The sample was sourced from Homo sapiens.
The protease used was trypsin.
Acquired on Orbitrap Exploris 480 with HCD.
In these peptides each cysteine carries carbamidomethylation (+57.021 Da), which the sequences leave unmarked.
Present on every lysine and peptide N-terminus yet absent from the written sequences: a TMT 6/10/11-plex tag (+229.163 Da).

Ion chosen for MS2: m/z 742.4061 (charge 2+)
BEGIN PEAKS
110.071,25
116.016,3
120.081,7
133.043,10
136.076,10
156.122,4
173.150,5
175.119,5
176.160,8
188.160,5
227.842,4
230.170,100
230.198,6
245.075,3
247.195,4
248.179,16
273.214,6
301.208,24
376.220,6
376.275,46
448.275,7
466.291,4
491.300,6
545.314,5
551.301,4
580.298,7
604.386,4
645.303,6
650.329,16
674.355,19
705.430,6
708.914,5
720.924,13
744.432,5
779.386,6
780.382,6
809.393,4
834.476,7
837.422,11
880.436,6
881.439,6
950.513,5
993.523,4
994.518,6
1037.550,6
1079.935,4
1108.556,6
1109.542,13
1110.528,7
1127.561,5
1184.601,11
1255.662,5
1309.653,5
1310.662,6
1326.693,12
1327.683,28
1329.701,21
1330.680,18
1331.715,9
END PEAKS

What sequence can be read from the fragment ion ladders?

The uncharged mass of the precursor at m/z 742.4061 (2+) is 1482.798 Da.

Beginning at water plus a proton (19.018), read the y ions from the C-terminus:
y1 376.275: +357.257 = K(+229.16)
y2 491.300: +115.025 = D
y3 604.386: +113.086 = L/I
y4 705.430: +101.044 = T
y5 834.476: +129.046 = E
Step from the final y ion to the whole peptide (MH+): 649.33 = a stretch that the mass alone does not identify

The b-ion series, read from the N-terminus, with a start of 1.007 (one proton):
b1 301.208: +300.201 = A with the terminal +229.16
b2 448.275: +147.067 = F
b4 650.329: +202.054 = tentatively D + S, order unknown
b5 779.386: +129.057 = E
b6 880.436: +101.050 = T
b7 993.523: +113.087 = L/I
b8 1108.556: +115.033 = D
Interval from the last b ion to the full peptide (MH+ less H2O): 357.24 = K(+229.16)

The steps fix AF{202.054}ETLDK, where a mass stands for residues that they leave open. Leu and Ile weigh the same, so both are written L.

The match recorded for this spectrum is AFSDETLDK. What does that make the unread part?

The gap of 202.054 is SD, calculated 202.059.
Its calculated mass is 1482.797 Da, and the precursor gives 1482.798.

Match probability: 99%
Annotation:
- 376.28: y1
- 491.30: y2
- 604.39: y3
- 705.43: y4
- 834.48: y5
- 301.21: b1
- 448.28: b2
- 650.33: b4
- 779.39: b5
- 880.44: b6
- 993.52: b7
- 1108.56: b8
- 273.21: a1
- 120.08: imm(F)
- 230.17: tag ion
- 881.44: b6+i